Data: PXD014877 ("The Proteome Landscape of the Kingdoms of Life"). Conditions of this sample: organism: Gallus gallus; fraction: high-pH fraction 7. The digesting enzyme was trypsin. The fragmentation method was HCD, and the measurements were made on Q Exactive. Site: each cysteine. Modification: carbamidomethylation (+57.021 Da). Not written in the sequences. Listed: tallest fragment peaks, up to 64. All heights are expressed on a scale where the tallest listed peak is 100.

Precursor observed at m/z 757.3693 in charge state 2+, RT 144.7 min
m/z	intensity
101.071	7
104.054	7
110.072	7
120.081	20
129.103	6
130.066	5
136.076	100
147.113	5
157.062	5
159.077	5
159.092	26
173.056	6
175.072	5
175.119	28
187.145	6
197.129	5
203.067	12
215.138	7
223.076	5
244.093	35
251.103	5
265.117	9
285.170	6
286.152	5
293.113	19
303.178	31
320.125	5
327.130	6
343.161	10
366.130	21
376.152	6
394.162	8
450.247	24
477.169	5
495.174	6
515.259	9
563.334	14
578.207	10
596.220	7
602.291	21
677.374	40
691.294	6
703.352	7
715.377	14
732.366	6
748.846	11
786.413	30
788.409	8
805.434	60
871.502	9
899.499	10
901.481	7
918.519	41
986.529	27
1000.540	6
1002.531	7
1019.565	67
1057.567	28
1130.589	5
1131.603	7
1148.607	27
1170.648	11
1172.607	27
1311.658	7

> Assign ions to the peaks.
175.119 → y1 +R
303.178 → y2 +Q
450.247 → y3 +F
563.334 → y4 +L
677.374 → y5 +N
805.434 → y6 +Q
918.519 → y7 +L
1019.565 → y8 +T
1148.607 → y9 +E
203.067 → b2 +SD
366.130 → b3 +Y
495.174 → b4 +E
596.220 → b5 +T
286.152 → y2-NH3
788.409 → y6-NH3
1002.531 → y8-NH3
1130.589 → y9-H2O
578.207 → b5-H2O
691.294 → b6-H2O
175.072 → a2
187.145 → int(TL-CO)
197.129 → int(TL-H2O)
215.138 → int(TL)
265.117 → int(YE-CO)
293.113 → int(YE)
376.152 → int(YET-H2O)
394.162 → int(YET)
101.071 → imm(Q)
120.081 → imm(F)
136.076 → imm(Y)

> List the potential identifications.
SDYETLQNLFQR (confident)

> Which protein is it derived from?
Golgi associated, gamma adaptin ear containing, ARF binding protein 2 (GGA2, A0A8V0Z1L8, Gallus gallus), residues 241 to 252.

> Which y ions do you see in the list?
y1, y2, y3, y4, y5, y6, y7, y8 and y9.

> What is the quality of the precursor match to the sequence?
Theory gives m/z 757.3677; the error is then +2.1 ppm.